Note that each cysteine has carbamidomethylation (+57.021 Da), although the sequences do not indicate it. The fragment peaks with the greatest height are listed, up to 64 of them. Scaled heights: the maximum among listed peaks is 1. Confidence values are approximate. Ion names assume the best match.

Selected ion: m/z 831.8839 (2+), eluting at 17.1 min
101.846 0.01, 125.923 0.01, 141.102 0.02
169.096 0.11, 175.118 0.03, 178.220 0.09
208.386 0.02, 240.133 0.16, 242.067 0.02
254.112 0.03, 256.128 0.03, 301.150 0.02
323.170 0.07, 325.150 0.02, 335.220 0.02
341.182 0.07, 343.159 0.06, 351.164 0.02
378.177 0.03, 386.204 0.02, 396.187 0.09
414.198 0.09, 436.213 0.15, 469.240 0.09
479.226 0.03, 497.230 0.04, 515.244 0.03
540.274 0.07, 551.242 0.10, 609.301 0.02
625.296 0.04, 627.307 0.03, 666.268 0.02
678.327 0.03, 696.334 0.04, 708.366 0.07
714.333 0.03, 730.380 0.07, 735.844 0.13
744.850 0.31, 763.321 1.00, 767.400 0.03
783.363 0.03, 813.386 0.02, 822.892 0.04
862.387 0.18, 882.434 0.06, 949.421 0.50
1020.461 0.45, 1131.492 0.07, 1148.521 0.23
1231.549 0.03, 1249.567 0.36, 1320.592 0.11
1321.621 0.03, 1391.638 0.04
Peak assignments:
175.118	y1+
436.213	y4+
551.242	y5+
666.268	y6+
763.321	y7+
862.387	y8+
949.421	y9+
1020.461	y10+
1148.521	y11+
1249.567	y12+
625.296	y12++
1320.592	y13+
1391.638	y14+
696.334	y14++
744.850	y15++
343.159	b4+
414.198	b5+
515.244	b6+
714.333	b8+
1131.492	y11-NH3+
1231.549	y12-H2O+
735.844	y15-H2O++
254.112	b3-H2O+
325.150	b4-H2O+
396.187	b5-H2O+
497.230	b6-H2O+
783.363	b9-H2O+
882.434	b10-H2O+
386.204	a5+
141.102	int(PA-CO)
169.096	int(PA)
240.133	int(PAA)
256.128	int(SPA)
301.150	int(ATQ)
341.182	int(PAAT)
469.240	int(PAATQ)
540.274	int(PAATQA)
Top hit: SSPAATQASVPDDSSSR (prob. 99%)
Modifications: none
Chemical formula: C65H107N21O30
Mass error: +2.4 ppm
Bonds covered: 13 of 16
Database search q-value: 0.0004
Precursor neutral mass: 1661.753 Da
Stretches of unproven order: none

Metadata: Sample details: run type: standard; material: synthetic tryptic peptide pool. Note that the data were acquired on Orbitrap Fusion ETD with HCD fragmentation. Source: synthetic peptides.